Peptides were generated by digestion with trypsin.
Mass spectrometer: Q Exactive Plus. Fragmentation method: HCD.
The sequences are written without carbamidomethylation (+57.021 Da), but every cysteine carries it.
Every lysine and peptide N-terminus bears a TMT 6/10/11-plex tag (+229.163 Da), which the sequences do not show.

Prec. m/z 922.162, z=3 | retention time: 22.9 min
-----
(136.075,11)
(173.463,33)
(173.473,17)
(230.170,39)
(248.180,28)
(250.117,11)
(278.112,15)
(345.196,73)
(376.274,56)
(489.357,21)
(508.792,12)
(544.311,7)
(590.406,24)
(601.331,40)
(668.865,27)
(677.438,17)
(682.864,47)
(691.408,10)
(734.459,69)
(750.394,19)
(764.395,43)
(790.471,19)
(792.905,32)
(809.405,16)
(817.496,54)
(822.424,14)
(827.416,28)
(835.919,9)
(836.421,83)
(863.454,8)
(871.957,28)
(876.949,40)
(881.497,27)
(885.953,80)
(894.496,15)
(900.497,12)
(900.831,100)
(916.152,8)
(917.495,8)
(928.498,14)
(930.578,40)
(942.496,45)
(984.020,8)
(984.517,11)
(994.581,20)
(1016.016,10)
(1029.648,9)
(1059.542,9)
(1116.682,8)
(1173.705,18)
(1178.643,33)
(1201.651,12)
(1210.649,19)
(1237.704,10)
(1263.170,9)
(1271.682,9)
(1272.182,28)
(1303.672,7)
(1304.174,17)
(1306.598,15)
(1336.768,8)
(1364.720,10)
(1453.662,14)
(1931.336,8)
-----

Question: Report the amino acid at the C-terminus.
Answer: K = lysine.

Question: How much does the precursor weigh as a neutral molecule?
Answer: 2763.464 Da, where the mass equals 3 times (m/z − 1.00728).

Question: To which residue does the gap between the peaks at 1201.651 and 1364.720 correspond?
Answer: The spacing comes out at 163.069. That corresponds to tyrosine (Y), residue mass 163.063.

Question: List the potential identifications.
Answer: N[Deamidated]GKQEANYYGSVIM[Oxidation]GSTIK [very high]

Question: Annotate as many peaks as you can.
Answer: [(900.831, "p-CH4SO^3"), (836.421, "b11^2"), (885.953, "b12^2"), (345.196, "b1"), (734.459, "y5"), (376.274, "y1"), (817.496, "y6-CH4SO"), (682.864, "b8^2"), (942.496, "b13^2"), (764.395, "b9^2"), (930.578, "y7-CH4SO"), (601.331, "b7^2"), (876.949, "b12-H2O^2"), (230.170, "tag ion"), (1178.643, "y18-CH4SO^2"), (792.905, "b10^2"), (827.416, "b11-H2O^2"), (881.497, "y6"), (590.406, "y3"), (489.357, "y2"), (994.581, "y7"), (1210.649, "y18^2"), (1173.705, "y10-CH4SO"), (677.438, "y4"), (278.112, "int NY"), (508.792, "b5^2"), (1201.651, "b7"), (250.117, "int NY-CO"), (136.075, "Imm-Y"), (1364.720, "b8"), (1237.704, "y10"), (1016.016, "b14^2"), (1029.648, "y8-CH4SO"), (1116.682, "y9-CH4SO"), (916.152, "p-H2O^3"), (1336.768, "y11-CH4SO"), (544.311, "b6^2")]

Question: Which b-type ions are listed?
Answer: b1, b5, b6, b7, b8, b9, b10, b11, b12, b13 and b14.

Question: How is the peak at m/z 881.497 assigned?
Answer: For m/z 881.497, the assignment is y6: the last 6 residues (MGSTIK), charge 1+.